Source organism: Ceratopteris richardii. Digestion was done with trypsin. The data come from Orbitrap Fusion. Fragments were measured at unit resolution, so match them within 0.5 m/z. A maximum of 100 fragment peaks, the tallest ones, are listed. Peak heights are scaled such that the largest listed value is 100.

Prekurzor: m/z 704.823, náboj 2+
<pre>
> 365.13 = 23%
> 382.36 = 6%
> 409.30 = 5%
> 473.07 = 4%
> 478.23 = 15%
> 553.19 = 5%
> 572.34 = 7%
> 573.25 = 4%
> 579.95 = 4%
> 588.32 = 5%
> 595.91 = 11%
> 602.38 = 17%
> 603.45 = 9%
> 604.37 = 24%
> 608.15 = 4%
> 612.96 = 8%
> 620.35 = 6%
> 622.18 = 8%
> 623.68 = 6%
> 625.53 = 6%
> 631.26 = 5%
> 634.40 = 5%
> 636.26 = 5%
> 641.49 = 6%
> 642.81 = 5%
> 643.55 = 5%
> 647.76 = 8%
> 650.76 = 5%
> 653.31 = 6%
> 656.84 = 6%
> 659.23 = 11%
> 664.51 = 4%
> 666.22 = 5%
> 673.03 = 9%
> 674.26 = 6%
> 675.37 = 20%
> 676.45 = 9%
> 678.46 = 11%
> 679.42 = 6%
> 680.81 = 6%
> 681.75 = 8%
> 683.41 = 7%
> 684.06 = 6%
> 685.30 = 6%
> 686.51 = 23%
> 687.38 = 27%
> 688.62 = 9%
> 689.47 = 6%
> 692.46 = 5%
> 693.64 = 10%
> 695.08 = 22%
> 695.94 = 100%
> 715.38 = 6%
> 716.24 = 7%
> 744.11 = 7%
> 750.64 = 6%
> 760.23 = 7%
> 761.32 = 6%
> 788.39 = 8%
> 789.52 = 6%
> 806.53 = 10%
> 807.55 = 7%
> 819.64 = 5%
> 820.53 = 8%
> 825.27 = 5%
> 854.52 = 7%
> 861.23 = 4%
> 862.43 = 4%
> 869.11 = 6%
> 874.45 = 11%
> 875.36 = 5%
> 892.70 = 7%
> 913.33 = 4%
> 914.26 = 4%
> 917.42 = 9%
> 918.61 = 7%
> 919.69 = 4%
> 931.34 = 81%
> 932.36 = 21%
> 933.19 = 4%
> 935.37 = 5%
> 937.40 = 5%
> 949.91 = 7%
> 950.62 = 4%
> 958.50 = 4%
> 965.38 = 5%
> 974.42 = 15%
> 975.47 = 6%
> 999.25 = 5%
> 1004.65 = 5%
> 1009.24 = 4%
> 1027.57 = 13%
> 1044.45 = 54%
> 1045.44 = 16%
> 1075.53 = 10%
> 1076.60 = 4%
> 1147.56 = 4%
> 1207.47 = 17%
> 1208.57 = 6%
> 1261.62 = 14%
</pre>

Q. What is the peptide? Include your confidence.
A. NSYLGNTSYFDK, 99%

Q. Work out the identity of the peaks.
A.
  409.30 y(3)+
  572.34 y(4)+
  659.23 y(5)+
  760.23 y(6)+
  874.45 y(7)+
  931.34 y(8)+
  1044.45 y(9)+
  1207.47 y(10)+
  604.37 y(10)++
  365.13 b(3)+
  478.23 b(4)+
  1147.56 b(10)+
  913.33 y(8)-H2O+
  631.26 b(6)-H2O+
  695.94 p-H2O++
  875.36 y(7)+ iso1
  932.36 y(8)+ iso1
  1045.44 y(9)+ iso1
  1208.57 y(10)+ iso1

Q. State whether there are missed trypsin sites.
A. No, none.

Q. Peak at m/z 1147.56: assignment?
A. m/z 1147.56 is assigned as b(10)+, that is, the first 10 residues (NSYLGNTSYF), charge 1+.

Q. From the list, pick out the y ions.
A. y3, y4, y5, y6, y7, y8, y9 and y10.